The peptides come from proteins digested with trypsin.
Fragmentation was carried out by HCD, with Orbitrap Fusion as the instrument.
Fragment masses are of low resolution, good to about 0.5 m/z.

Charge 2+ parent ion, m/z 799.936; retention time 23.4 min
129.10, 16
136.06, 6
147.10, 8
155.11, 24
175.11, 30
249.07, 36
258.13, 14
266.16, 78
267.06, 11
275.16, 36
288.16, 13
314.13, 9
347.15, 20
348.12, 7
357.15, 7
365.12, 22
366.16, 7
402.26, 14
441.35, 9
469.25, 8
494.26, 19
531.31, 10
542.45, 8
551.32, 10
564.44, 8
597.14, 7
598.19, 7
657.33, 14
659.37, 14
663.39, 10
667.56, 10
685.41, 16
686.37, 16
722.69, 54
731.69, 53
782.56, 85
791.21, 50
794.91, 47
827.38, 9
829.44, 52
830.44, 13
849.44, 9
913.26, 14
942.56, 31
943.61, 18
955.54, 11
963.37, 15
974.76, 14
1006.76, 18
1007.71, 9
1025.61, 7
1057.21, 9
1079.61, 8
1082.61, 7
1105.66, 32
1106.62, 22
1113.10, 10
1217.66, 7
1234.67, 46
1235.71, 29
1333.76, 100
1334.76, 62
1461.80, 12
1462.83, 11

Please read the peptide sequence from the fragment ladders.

With m/z 799.936 and charge 2+, the precursor has a neutral mass of 1597.857 Da.

y fragments, read from the C-terminus, starting with one water and one proton (19.018):
y1 175.11: +156.09 = R
y2 288.16: +113.05 = L/I
y3 402.26: +114.10 = N
y4 531.31: +129.05 = E
y5 659.37: +128.06 = K/Q
y7 829.44: +170.07 = a gap that fits A + V, or G + L/I (order open)
y8 942.56: +113.12 = L/I
y9 1105.66: +163.10 = Y
y10 1234.67: +129.01 = E
y11 1333.76: +99.09 = V
y12 1461.80: +128.04 = K/Q
Subtract the last y ion from the whole peptide (MH+): 137.06 = H

Reading from the N-terminal end, the b series starts at a proton (1.007):
b2 266.16: +265.15 = a gap that fits H + K/Q (order open)
b3 365.12: +98.96 = V
b4 494.26: +129.14 = E
b5 657.33: +163.07 = Y
b7 827.38: +170.05 = a gap that fits A + V, or G + L/I (order open)

Joining the ladders at b 827.38 and y 829.44: 56.95 = G
Joining the ladders at b 827.38 and y 659.37: 113.12 = L/I

The assignment is HQVEYLGLKENIR, and calculation gives its mass as 1597.858 Da. Telling L from I or K from Q takes more than these masses.

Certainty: confident
Fragment assignments: 136.06 is immonium Y | 175.11 is y1 | 249.07 is b2-NH3 | 266.16 is b2 | 288.16 is y2 | 347.15 is b3-H2O | 365.12 is b3 | 366.16 is b3 iso1 | 402.26 is y3 | 494.26 is b4 | 531.31 is y4 | 657.33 is b5 | 659.37 is y5 | 667.56 is y11^2+ | 731.69 is y12^2+ | 791.21 is parent-H2O^2+ | 827.38 is b7 | 829.44 is y7 | 830.44 is y7 iso1 | 942.56 is y8 | 943.61 is y8 iso1 | 1105.66 is y9 | 1106.62 is y9 iso1 | 1217.66 is y10-NH3 | 1234.67 is y10 | 1235.71 is y10 iso1 | 1333.76 is y11 | 1334.76 is y11 iso1 | 1461.80 is y12 | 1462.83 is y12 iso1